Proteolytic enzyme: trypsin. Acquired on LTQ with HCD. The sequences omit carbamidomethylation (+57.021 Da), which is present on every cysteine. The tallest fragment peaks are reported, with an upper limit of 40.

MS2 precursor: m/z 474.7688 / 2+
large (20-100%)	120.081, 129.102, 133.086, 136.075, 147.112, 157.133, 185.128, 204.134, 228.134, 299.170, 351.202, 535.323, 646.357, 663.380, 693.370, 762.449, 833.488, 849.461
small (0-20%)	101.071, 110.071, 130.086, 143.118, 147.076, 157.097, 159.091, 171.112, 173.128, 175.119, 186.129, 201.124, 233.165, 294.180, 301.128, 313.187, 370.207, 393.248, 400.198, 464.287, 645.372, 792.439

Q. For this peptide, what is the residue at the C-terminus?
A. Lysine (K).

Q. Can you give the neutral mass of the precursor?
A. Evaluating 2 × (m/z − 1.00728) gives 947.523 Da.

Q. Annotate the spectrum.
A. 120.081 (imm(F)), 129.102 (a2), 130.086 (y1-NH3), 147.112 (y1), 157.097 (b2), 159.091 (imm(W)), 294.180 (y2), 301.128 (internal-GGW), 313.187 (b4), 370.207 (b5), 393.248 (y3), 400.198 (internal-VGGW), 693.370 (y6), 792.439 (y7), 849.461 (y8)

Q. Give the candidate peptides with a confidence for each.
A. VGVGGWVFK (very high, 99%)
Probably co-isolated: LAVQALFGK (2+), giving 185.128 (b2), 204.134 (y2), 351.202 (y3), 464.287 (y4), 535.323 (y5), 663.380 (y6), 762.449 (y7), 833.488 (y8)